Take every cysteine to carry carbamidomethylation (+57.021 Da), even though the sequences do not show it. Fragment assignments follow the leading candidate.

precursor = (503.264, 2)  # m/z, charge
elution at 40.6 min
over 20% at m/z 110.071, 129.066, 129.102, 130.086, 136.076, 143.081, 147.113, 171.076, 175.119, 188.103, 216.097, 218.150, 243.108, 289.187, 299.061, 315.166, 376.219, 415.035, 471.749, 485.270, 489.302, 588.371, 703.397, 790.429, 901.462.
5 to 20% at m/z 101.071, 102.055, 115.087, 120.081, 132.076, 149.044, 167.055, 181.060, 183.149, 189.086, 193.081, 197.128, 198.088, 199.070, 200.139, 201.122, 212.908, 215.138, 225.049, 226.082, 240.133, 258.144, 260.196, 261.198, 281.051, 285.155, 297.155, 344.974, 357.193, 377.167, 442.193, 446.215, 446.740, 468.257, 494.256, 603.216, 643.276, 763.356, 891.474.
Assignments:
ion	m/z
y1-H2O	129.10
y1-NH3	130.09
y1	147.11
a2	188.10
b2-H2O	198.09
b2-NH3	199.07
y2-H2O	200.14
y2-NH3	201.12
b2	216.10
y2	218.15
y3	289.19
y4	376.22
y5	489.30
prec-H2O(2+)	494.26
y6	588.37
y7	703.40
y8	790.43
y9	891.47
Best match: NTSDVISAAK [99%]
Modified residues: none; Chemical formula: C41H72N12O17; Calculated mass: 1004.5138 Da; Share of listed intensity explained: 46%; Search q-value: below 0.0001; Source protein: Catenin alpha-1 (Ctnna1, P26231); Position in protein: 738-747; Protein's organism: Mus musculus; Order taken from the database: none

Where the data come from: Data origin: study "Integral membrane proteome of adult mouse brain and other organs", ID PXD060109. The sample originates from Mus musculus. Conditions of this sample: genotype: wild type; material: lung; extract: integral membrane fraction (carbonate-extracted); time: adult. Digestion enzyme: trypsin.